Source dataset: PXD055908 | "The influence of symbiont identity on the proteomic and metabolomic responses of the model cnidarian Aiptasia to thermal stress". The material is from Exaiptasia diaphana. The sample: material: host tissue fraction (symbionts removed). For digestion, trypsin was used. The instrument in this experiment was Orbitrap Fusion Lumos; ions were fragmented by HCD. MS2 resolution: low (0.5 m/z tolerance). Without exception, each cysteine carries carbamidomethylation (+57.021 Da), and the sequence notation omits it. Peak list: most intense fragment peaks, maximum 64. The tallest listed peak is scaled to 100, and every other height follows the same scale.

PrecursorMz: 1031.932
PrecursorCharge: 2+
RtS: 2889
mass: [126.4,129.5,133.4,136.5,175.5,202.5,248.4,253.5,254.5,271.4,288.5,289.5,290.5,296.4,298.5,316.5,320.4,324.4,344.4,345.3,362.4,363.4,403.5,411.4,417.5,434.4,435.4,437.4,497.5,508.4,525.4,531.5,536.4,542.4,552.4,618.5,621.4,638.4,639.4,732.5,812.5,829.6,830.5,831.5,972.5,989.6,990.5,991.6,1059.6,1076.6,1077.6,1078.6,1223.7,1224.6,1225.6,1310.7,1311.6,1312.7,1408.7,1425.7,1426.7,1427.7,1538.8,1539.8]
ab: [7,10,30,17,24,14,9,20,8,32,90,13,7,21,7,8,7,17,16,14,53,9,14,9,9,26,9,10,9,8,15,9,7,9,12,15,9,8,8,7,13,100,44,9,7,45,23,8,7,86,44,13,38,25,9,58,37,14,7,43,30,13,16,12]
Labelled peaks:
- 362.4: b3
- 363.4: b3 iso1
- 403.5: y3
- 508.4: b4-NH3
- 525.4: b4
- 531.5: y4
- 618.5: y5
- 621.4: b5-NH3
- 638.4: b5
- 732.5: y6
- 812.5: y7-NH3 or a7
- 829.6: y7
- 830.5: y7 iso1
- 972.5: y8-NH3
- 989.6: y8
- 990.5: y8 iso1
- 1059.6: y9-NH3
- 1076.6: y9
- 1077.6: y9 iso1
- 1223.7: y10
- 1224.6: y10 iso1
- 1310.7: y11
- 1311.6: y11 iso1
- 1408.7: y12-NH3
- 1425.7: y12
- 1426.7: y12 iso1
- 1538.8: y13
- 1539.8: y13 iso1
Top hit: NSCYLDSFSCPNSQDIR (near certain, 99%)
Mods: only the fixed ones | Calculated mass: 2061.8520 Da | Share of listed intensity explained: 59% | Backbone bonds with an ion: 12 of 16 | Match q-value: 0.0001 | Source protein: Uncharacterized protein (A0A913YQH4) | Neutral mass: 2061.849 Da | Residues whose order the peaks leave open: N1-C3, D15-R17